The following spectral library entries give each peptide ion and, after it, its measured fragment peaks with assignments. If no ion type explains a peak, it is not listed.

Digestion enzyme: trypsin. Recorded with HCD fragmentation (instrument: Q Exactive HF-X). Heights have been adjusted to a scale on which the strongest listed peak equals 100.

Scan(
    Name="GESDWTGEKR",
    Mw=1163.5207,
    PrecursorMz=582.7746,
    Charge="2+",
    ms2=[
    (102.057, 43, "E immonium"),
    (159.079, 68, "a2"),
    (175.122, 90, "y1"),
    (187.074, 100, "b2"),
    (489.285, 59, "y4"),
    (489.741, 80, "y8++"),
    (590.333, 86, "y5"),
    (776.408, 85, "y6"),
    (978.471, 50, "y8")
]
)
Match confidence: 0.99

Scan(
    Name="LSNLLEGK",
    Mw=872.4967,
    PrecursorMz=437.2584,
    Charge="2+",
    ms2=[
    (129.104, 36, "y1-H2O"),
    (130.088, 22, "y1-NH3"),
    (147.115, 28, "y1"),
    (173.131, 68, "a2"),
    (183.115, 23, "b2-H2O"),
    (187.110, 70, "y2-NH3"),
    (201.126, 41, "b2"),
    (204.137, 55, "y2"),
    (315.171, 76, "b3"),
    (333.182, 45, "y3"),
    (446.267, 51, "y4"),
    (559.353, 26, "y5"),
    (673.398, 61, "y6"),
    (760.431, 100, "y7")
]
)
Match confidence: 0.90

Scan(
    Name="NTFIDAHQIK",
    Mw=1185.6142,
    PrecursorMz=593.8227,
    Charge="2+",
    ms2=[
    (101.073, 51, "Q immonium"),
    (120.083, 100, "F immonium"),
    (129.104, 96, "y1-H2O"),
    (130.088, 43, "y1-NH3"),
    (147.115, 84, "y1"),
    (188.106, 66, "a2"),
    (199.075, 37, "b2-NH3"),
    (216.101, 88, "b2"),
    (363.171, 31, "b3"),
    (596.361, 34, "y5"),
    (711.388, 81, "y6"),
    (824.475, 71, "y7"),
    (971.549, 60, "y8")
]
)
Match confidence: 0.99